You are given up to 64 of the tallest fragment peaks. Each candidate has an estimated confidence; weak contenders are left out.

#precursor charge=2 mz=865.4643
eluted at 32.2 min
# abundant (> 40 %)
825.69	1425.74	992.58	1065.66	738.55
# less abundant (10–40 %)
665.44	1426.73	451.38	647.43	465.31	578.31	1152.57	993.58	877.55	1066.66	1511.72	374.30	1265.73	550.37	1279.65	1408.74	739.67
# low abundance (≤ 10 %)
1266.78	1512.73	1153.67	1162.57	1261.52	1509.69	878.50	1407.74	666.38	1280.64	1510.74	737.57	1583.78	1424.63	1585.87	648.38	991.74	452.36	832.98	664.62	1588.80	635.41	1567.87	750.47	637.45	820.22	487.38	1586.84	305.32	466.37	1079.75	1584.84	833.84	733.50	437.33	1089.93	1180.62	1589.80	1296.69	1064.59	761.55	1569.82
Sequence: [iTRAQ8plex]-C[Carbamidomethyl]LSPDDSTVK[iTRAQ8plex], probability 0.99
Theoretical neutral mass: 1728.9178 Da; Precursor mass error: -2.1 ppm; Intensity explained: 56%; Neutral mass: 1728.914 Da
What each peak is:
437.33,a1
451.38,y1
452.36,y1 M+1
465.31,b1
466.37,b1 M+1
550.37,a2 or y2
578.31,b2
637.45,a3
647.43,b3-H2O
665.44,b3
666.38,b3 M+1
738.55,y4
739.67,y4 M+1
877.55,b5
878.50,b5 M+1
992.58,b6
993.58,b6 M+1
1065.66,y7
1066.66,y7 M+1
1152.57,y8
1153.67,y8 M+1
1162.57,b8-H2O
1180.62,b8
1261.52,b9-H2O
1265.73,y9
1266.78,y9 M+1
1279.65,b9
1280.64,b9 M+1

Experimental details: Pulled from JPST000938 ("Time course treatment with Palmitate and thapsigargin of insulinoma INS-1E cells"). Source organism: Rattus rattus. Sample details: material: INS-1E insulinoma cells; strain: INS-1E. Digestion enzyme: trypsin. Spectra were acquired by CID fragmentation; the instrument was LTQ Orbitrap Velos. Fragment masses are of low resolution, good to about 0.5 m/z.